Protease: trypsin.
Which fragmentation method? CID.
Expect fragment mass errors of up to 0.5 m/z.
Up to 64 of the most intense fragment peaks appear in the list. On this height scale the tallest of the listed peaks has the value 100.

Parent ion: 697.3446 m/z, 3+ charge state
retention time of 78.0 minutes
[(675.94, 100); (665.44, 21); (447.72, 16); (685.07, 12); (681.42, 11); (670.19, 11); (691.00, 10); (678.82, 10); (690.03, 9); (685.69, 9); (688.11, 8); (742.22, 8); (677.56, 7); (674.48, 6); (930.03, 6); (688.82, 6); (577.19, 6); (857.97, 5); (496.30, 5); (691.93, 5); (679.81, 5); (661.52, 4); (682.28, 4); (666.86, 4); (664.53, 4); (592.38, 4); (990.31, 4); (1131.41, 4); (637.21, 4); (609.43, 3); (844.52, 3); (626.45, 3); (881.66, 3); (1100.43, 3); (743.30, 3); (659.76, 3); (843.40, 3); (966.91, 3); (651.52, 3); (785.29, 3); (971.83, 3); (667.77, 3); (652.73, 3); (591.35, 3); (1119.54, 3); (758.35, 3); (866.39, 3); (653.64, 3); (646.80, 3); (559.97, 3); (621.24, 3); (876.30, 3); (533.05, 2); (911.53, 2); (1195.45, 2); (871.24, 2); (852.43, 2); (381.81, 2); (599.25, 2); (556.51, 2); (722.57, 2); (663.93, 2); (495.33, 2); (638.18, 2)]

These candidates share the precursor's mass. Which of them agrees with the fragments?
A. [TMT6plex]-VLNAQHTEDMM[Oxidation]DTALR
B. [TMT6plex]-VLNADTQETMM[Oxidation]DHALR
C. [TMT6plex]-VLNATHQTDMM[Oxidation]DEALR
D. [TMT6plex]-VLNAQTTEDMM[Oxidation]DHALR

B, i.e. [TMT6plex]-VLNADTQETMM[Oxidation]DHALR. Matched b and y ions by option: 6 for A, 14 for B, 4 for C and 5 for D.

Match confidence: 0.95
Ion assignments: 496.30 y4+, 758.35 y6+, 990.31 y8+, 1119.54 y9+, 556.51 b3+, 843.40 b6+, 1100.43 b8+, 609.43 b4-H2O+